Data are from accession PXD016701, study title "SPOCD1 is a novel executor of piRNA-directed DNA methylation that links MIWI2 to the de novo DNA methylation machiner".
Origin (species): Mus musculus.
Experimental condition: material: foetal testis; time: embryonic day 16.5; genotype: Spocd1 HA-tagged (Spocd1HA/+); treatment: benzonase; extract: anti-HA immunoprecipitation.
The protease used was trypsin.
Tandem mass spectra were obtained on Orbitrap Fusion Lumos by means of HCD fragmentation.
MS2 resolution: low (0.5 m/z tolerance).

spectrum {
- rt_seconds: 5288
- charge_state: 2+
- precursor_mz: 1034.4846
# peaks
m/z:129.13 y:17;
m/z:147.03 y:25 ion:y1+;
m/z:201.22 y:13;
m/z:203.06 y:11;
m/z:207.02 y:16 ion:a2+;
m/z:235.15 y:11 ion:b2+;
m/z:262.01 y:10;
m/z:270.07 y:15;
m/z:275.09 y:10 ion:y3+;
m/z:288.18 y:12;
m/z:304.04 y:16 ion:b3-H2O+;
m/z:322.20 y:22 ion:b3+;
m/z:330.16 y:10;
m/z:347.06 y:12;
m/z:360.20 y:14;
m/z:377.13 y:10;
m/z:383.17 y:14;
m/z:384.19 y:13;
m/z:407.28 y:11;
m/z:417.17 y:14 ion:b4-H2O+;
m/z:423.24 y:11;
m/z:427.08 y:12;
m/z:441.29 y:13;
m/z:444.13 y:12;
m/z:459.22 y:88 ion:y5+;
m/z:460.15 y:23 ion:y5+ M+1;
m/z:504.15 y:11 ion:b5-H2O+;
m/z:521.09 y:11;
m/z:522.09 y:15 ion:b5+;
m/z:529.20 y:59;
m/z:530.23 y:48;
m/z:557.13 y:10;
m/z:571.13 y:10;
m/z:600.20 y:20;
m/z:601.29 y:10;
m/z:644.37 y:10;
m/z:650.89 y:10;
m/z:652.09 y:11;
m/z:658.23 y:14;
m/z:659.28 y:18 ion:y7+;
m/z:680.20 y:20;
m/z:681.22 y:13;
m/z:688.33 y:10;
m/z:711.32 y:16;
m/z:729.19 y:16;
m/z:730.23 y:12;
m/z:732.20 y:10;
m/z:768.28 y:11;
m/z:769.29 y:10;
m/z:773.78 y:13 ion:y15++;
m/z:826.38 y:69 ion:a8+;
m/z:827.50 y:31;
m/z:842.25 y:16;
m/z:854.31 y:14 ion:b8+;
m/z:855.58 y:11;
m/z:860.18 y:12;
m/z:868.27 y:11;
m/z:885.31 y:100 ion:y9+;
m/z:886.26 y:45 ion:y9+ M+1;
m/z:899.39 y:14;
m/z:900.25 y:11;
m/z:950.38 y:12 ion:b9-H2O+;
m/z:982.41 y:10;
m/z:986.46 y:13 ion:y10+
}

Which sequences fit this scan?
SFSLSANFNNTPEEAPSGAK (very high)

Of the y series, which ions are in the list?
y1, y3, y5, y7, y9, y10 and y15.

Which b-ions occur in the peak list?
b2, b3, b5 and b8.

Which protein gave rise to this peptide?
Zinc finger protein with KRAB and SCAN domains 1 (Zkscan1, Q8BGS3), residues 354 to 373.

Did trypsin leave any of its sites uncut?
Zero missed sites.